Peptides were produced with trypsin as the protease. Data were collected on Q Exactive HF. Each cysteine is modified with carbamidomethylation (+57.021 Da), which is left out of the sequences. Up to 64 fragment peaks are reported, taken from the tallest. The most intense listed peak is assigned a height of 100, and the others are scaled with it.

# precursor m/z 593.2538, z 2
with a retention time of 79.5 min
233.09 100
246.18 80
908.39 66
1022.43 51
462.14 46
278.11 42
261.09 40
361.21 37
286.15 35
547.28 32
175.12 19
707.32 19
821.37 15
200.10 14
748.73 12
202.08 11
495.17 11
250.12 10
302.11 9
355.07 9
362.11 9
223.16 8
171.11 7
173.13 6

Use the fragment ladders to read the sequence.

Precursor record: m/z 593.2538 | charge 2+ | neutral mass 1184.493 Da.

The y-ion series, read from the C-terminus, with a start of 19.018 (water plus a proton):
y2 246.18: +227.16 = a gap that may be K + V (this step gives no order)
y3 361.21: +115.03 = D
y4 547.28: +186.07 = W
y5 707.32: +160.04 = C(+57.02)
y6 821.37: +114.05 = N
y7 908.39: +87.02 = S
y8 1022.43: +114.04 = N
From the end of the y ladder to the whole peptide (MH+): 163.07 = Y

Partial sequence: YNSNCWD(227.16 Da).

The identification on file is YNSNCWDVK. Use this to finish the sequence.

VK accounts for the 227.16 gap (calc. 227.163).
The peptide's calculated mass is 1184.492 Da.

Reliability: 99%
Ion assignments:
y2+: 246.18
y3+: 361.21
y4+: 547.28
y5+: 707.32
y6+: 821.37
y7+: 908.39
y8+: 1022.43
b2+: 278.11
b2-NH3+: 261.09
a2+: 250.12
int(NS): 202.08
int(WD): 302.11
int(CWD): 462.14